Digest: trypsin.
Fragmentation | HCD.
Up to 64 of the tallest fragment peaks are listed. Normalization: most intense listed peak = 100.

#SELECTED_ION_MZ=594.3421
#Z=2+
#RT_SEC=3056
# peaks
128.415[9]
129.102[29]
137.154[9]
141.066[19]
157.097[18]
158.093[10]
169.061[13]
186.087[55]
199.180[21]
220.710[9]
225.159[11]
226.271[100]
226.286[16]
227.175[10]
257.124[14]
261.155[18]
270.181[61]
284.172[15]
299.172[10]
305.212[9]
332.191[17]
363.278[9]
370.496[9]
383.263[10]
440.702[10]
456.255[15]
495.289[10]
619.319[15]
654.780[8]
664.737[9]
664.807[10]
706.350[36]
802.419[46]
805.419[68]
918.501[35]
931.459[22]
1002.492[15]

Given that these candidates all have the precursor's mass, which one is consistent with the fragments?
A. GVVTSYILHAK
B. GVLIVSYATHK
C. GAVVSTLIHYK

The answer is B.

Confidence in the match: 99%
Annotation:
| m/z | ion |
|---|---|
| 284.172 | y(2) |
| 456.255 | y(4) |
| 619.319 | y(5) |
| 706.350 | y(6) |
| 805.419 | y(7) |
| 918.501 | y(8) |
| 157.097 | b(2) |
| 270.181 | b(3) |
| 383.263 | b(4) |
| 129.102 | a(2) |